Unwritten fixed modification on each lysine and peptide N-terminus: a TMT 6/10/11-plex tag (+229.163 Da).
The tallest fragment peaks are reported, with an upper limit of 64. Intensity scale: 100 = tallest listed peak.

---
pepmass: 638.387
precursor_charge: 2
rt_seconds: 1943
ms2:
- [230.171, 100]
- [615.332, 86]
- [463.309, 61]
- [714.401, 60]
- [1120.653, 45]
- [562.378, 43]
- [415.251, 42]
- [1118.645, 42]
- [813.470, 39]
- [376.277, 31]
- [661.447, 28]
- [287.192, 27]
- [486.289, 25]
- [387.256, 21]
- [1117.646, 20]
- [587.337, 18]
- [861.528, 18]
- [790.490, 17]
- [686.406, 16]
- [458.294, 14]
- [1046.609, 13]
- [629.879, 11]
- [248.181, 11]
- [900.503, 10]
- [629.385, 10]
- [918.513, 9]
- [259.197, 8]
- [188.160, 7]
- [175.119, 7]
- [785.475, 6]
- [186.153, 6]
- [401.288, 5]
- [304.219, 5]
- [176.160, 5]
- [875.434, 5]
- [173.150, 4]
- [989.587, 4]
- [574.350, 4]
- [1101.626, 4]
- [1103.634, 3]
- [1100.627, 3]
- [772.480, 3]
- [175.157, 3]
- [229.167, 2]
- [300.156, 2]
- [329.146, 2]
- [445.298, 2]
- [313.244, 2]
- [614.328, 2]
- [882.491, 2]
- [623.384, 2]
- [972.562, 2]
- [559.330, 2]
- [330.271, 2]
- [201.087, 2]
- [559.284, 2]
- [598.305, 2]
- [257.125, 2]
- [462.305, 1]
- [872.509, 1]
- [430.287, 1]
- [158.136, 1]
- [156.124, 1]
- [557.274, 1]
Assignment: GQAEVVSK
Probability: 0.99
PTMs: only the fixed ones | Matched intensity: 76% | Backbone bonds with an ion: 7 of 7 | Precursor neutral mass: 1274.759 Da | Stretches of unproven order: none
Peak assignments:
internal AE	201.09
intact tag	230.17
a1	259.20
b1	287.19
internal AEV	300.16
internal QAE	329.15
y1	376.28
a2	387.26
b2	415.25
y2-18	445.30
a3	458.29
y2	463.31
b3	486.29
y3	562.38
a4	587.34
b4-17	598.31
b4	615.33
p-18(2+)	629.39
p-17(2+)	629.88
y4	661.45
a5	686.41
b5	714.40
y5-18	772.48
a6	785.48
y5	790.49
b6	813.47
y6	861.53
a7	872.51
b7-18	882.49
b7	900.50
y7-17	972.56
y7	989.59

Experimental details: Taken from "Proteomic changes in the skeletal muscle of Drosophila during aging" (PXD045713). Sampled organism(s): Drosophila melanogaster. Proteins were proteolysed with trypsin. Instrument: Orbitrap Fusion, HCD.